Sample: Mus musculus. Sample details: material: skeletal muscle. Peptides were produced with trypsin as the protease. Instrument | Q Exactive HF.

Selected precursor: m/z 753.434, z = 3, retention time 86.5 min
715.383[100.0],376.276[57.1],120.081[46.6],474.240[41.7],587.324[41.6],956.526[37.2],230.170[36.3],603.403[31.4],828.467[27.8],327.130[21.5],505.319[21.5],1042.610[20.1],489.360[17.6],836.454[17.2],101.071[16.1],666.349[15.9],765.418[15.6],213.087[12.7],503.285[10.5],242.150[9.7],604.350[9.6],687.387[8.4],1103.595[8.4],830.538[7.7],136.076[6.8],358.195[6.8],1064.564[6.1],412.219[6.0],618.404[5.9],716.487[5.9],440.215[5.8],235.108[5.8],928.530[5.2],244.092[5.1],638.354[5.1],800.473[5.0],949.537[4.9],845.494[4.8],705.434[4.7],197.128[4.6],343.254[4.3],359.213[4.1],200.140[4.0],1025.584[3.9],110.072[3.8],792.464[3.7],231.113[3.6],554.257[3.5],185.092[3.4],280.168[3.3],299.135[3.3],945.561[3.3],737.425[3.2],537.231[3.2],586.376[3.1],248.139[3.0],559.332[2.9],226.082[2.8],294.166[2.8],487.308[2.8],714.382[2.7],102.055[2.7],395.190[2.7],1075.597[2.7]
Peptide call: [TMT6plex]-EDIQIQFLPDNINIK[TMT6plex]
Confidence: 99%
PTMs: a TMT 6/10/11-plex tag on the N-terminus and a TMT 6/10/11-plex tag on K15 | Chemical formula: C97[13C]8H170N22[15N]2O30 | Matched intensity: 74% | Taxon: Mus musculus | Neutral mass: 2257.280 Da | Residues whose order the peaks leave open: none
Fragment assignments: b4 715.383 | y1 376.276 | imm F 120.081 | b2 474.240 | b3 587.324 | b6 956.526 | intact tag 230.170 | y3 603.403 | b5 828.467 | int. PDN 327.130 | y7 1042.610 | y2 489.360 | imm Q 101.071 | int. PD 213.087 | int. IQ 242.150 | a4 687.387 | b7 1103.595 | y5 830.538 | y4 716.487 | int. LPDN 440.215 | y6-17 928.530 | a5 800.473 | b1 359.213 | y7-17 1025.584 | int. PDNIN 554.257 | int. PD-28 185.092 | y6 945.561 | y3-17 586.376 | a3 559.332 | imm E 102.055 | a7 1075.597